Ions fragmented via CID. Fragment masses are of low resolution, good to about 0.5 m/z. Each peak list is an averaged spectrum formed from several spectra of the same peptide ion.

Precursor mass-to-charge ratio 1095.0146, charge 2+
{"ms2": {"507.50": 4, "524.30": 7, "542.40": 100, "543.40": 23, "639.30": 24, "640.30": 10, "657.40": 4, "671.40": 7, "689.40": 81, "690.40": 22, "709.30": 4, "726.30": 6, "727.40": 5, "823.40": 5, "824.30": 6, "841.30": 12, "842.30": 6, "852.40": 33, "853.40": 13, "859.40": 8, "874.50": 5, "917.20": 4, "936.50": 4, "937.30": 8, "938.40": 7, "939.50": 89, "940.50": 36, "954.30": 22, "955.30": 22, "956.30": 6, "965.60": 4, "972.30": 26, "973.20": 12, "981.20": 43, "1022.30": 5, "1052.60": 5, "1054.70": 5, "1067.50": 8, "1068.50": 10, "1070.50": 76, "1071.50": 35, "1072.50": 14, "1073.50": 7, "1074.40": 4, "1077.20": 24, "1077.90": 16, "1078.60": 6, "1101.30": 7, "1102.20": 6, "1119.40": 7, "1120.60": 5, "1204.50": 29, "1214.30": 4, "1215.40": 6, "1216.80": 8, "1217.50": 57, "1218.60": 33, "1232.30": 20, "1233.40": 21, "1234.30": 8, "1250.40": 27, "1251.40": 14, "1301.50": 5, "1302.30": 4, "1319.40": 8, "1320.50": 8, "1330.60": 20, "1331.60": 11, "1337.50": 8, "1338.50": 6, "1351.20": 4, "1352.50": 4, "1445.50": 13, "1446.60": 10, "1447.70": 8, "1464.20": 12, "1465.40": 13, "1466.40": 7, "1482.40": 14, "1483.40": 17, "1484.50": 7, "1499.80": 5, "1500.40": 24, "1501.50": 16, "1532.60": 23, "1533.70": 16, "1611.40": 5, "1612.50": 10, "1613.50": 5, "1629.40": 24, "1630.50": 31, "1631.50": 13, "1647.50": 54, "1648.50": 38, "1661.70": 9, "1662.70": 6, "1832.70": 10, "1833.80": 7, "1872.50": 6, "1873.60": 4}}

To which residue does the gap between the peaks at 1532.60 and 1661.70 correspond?
It works out to 129.10, which fits glutamate (E) (residue mass 129.04).

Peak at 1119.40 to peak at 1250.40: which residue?
The gap comes to 131.00. The residue that fits is methionine (M), residue mass 131.04.

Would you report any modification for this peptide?
No, none.

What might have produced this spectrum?
EVQGNESDLFMSYFPQGLK
Probability: 0.99
Also possible: none close

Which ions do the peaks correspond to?
524.30 (y5-H2O) | 542.40 (y5) | 543.40 (y5 isotope) | 639.30 (b6-H2O) | 671.40 (y6-H2O) | 689.40 (y6) | 690.40 (y6 isotope) | 726.30 (b7-H2O) | 841.30 (b8-H2O) | 852.40 (y7) | 853.40 (y7 isotope) | 859.40 (b8) | 939.50 (y8) | 940.50 (y8 isotope) | 954.30 (b9-H2O) | 955.30 (b9-NH3) | 956.30 (b9-NH3 isotope) | 972.30 (b9) | 973.20 (b9 isotope) | 981.20 (y17²⁺) | 1070.50 (y9) | 1071.50 (y9 isotope) | 1101.30 (b10-H2O) | 1102.20 (b10-H2O isotope) | 1119.40 (b10) | 1120.60 (b10 isotope) | 1217.50 (y10) | 1218.60 (y10 isotope) | 1232.30 (b11-H2O) | 1233.40 (b11-NH3) | 1234.30 (b11-NH3 isotope) | 1250.40 (b11) | 1251.40 (b11 isotope) | 1319.40 (b12-H2O) | 1330.60 (y11) | 1331.60 (y11 isotope) | 1337.50 (b12) | 1338.50 (b12 isotope) | 1445.50 (y12) | 1446.60 (y12 isotope) | 1482.40 (b13-H2O) | 1483.40 (b13-NH3) | 1484.50 (b13-NH3 isotope) | 1500.40 (b13) | 1501.50 (b13 isotope) | 1532.60 (y13) | 1533.70 (y13 isotope) | 1630.50 (b14-NH3) | 1631.50 (b14-NH3 isotope) | 1647.50 (b14) | 1648.50 (b14 isotope) | 1661.70 (y14) | 1662.70 (y14 isotope) | 1832.70 (y16) | 1833.80 (y16 isotope)